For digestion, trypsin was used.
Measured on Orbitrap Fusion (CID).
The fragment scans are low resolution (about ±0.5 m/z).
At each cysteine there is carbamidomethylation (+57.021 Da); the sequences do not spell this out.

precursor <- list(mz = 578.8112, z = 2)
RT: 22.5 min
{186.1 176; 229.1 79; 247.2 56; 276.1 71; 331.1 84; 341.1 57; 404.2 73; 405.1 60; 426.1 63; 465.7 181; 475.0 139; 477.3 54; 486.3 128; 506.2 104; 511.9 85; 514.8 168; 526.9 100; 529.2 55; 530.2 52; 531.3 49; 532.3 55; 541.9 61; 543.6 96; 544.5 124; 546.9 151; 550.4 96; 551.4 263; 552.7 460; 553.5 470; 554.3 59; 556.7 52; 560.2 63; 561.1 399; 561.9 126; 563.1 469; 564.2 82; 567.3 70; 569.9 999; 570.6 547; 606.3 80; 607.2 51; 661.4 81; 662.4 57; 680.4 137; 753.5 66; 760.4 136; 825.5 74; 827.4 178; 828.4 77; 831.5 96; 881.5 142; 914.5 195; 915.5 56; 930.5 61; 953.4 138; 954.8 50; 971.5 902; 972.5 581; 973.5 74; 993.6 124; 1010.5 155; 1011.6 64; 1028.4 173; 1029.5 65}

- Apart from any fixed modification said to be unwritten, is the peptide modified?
  Nope.

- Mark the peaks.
  186.1 (b2), 276.1 (y2), 404.2 (y3), 477.3 (b5), 486.3 (y8^2), 550.4 (y9^2), 551.4 (y4), 569.9 (parent-18^2), 606.3 (b6), 680.4 (y5), 753.5 (b7), 827.4 (y6), 828.4 (y6 isotope), 881.5 (b8), 914.5 (y7), 915.5 (y7 isotope), 971.5 (y8), 972.5 (y8 isotope), 993.6 (b9-17), 1010.5 (b9), 1011.6 (b9 isotope)

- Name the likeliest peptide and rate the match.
  #1 GKGSFEFKEK | 0.99

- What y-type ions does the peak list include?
  y2, y3, y4, y5, y6, y7, y8 and y9.

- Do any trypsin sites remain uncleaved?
  The count is 2, after K2 and K8.

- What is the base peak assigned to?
  The peak at m/z 569.9 belongs to parent-18^2, i.e. the whole peptide after loss of water.